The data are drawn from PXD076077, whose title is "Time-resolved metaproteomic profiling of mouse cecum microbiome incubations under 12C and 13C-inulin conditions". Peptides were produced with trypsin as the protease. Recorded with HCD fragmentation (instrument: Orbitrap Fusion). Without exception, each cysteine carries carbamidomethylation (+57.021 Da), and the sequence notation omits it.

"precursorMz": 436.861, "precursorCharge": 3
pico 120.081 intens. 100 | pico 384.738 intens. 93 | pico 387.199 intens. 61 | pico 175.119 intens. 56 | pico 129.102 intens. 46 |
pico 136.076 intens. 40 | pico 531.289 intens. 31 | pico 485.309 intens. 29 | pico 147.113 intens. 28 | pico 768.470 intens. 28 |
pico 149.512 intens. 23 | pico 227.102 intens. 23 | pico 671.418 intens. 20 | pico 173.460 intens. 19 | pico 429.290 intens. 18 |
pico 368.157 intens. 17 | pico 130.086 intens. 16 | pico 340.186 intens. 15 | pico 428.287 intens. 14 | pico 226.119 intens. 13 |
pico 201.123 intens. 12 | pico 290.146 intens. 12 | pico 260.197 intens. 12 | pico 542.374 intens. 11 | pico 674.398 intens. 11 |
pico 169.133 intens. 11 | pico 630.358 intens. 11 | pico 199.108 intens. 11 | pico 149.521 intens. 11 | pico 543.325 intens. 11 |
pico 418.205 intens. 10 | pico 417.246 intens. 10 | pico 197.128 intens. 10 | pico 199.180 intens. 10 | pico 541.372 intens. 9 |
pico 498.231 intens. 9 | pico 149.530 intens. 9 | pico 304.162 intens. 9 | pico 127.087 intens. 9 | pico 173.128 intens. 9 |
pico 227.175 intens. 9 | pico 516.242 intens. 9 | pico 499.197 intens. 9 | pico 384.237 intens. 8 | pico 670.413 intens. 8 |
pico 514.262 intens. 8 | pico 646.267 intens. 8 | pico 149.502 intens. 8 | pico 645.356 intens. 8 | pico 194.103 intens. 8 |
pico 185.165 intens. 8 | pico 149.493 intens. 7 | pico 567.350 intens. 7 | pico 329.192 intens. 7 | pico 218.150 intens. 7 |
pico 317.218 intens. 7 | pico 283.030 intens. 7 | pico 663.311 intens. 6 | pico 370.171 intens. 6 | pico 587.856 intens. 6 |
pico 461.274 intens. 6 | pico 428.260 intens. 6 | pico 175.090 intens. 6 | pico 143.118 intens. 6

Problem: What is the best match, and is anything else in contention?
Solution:
#1 TEHMFFEPDR | 0.99

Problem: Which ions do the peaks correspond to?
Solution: 175.119 y1 | 290.146 y2 | 387.199 y3 | 194.103 y3^2+ | 516.242 y4 | 663.311 y5 | 368.157 b3 | 499.197 b4 | 646.267 b5 | 370.171 y3-NH3 | 498.231 y4-H2O | 120.081 immonium F

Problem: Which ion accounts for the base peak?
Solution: The ion immonium F accounts for m/z 120.081: the immonium ion of phenylalanine.

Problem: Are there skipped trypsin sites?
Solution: None.